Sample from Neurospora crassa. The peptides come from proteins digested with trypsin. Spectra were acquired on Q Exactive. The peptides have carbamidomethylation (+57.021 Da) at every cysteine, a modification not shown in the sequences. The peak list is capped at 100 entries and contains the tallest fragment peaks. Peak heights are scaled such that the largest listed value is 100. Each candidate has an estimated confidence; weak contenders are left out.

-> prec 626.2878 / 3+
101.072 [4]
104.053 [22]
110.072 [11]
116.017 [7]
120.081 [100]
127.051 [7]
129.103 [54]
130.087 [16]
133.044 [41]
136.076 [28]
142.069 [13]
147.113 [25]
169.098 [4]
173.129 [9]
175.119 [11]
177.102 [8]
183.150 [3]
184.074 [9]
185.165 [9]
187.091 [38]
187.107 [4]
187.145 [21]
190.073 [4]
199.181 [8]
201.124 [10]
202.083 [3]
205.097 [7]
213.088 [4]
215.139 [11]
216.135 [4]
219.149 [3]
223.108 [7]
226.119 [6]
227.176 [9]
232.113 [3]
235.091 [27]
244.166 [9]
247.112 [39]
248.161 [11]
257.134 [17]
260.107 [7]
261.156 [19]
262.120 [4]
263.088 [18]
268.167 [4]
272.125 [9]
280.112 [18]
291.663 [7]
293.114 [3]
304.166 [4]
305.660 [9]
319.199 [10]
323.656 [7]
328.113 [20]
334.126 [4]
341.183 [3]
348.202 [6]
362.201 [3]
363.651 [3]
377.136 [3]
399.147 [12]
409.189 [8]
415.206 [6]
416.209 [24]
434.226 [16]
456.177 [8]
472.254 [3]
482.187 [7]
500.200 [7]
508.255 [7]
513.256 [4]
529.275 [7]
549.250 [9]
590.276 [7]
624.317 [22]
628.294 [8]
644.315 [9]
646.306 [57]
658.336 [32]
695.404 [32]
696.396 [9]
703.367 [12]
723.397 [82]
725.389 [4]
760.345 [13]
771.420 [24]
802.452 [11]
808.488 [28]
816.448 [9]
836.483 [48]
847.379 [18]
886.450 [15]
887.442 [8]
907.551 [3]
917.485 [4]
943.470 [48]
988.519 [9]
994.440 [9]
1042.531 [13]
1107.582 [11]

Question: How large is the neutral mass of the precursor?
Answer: It is 1875.842 Da, since (m/z − 1.00728) × 3 gives that value.

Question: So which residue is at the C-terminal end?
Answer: It is lysine (K).

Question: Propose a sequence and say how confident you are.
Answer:
#1 SKGFGFVCFSNPDDATK (very strong, 99%)

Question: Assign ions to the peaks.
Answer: y1 at 147.113, y2 at 248.161, y3 at 319.199, y4 at 434.226, y5 at 549.250, y6 at 646.306, y6++ at 323.656, y7 at 760.345, y8 at 847.379, y9 at 994.440, b2 at 216.135, b6 at 624.317, b7++ at 362.201, y1-H2O at 129.103, y1-NH3 at 130.087, y4-H2O at 416.209, y6-H2O at 628.294, internal-GFG at 262.120, internal-GFV at 304.166, internal-PDD at 328.113, internal-GFGF at 409.189, internal-PDDAT at 500.200, immonium F at 120.081, immonium C(cam) at 133.044

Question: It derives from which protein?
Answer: Polyadenylate-binding protein, cytoplasmic and nuclear (pabp-1, Q7S6N6), residues 424 to 440.

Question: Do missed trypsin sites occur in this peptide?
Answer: It contains 1, located after K2.

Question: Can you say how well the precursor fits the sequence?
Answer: theoretical_mz=626.2893; error=-2.4 ppm.